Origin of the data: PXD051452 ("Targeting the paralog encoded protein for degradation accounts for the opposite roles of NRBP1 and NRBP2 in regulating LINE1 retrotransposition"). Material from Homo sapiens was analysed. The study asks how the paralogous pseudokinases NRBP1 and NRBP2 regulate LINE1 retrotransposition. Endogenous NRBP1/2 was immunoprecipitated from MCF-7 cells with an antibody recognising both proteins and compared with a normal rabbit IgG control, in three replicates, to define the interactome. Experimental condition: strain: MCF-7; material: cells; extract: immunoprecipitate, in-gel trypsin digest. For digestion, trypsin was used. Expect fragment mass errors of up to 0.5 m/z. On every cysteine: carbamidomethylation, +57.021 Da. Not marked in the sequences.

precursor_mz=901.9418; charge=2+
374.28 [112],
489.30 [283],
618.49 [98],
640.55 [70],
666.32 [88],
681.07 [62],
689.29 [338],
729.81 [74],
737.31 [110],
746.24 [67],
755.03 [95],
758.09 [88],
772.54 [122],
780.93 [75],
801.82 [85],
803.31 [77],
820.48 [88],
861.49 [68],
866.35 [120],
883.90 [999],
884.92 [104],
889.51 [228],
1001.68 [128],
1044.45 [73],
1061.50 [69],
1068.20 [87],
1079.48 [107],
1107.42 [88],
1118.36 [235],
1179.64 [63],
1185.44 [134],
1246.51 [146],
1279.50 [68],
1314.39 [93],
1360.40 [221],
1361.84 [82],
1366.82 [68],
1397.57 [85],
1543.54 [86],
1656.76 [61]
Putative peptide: [+42.0106]-LSSLNQDNSLAEDNLK
Reliability: 0.85
Calculated monoisotopic mass: 1801.8694 Da | Precursor mass error: -0.2 ppm | Backbone bonds with an ion: 12 of 15 | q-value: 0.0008 | Protein match: Thyroid receptor-interacting protein 11 (TRIP11, Q15643) | Protein positions: 404-419 | Precursor neutral mass: 1801.869 Da | Order not shown by the fragments: L1-S2, D7-N8, S9-L10
What each peak is: 689.29 (y6+), 489.30 (y4+), 1118.36 (y10+), 889.51 (y8+), 1360.40 (y12+), 1246.51 (y11+), 1185.44 (b11+), 374.28 (y3+), 737.31 (y13++), 618.49 (y5+), 1314.39 (b12+), 1543.54 (b14+), 780.93 (y14++), 681.07 (y12++), 1656.76 (b15+)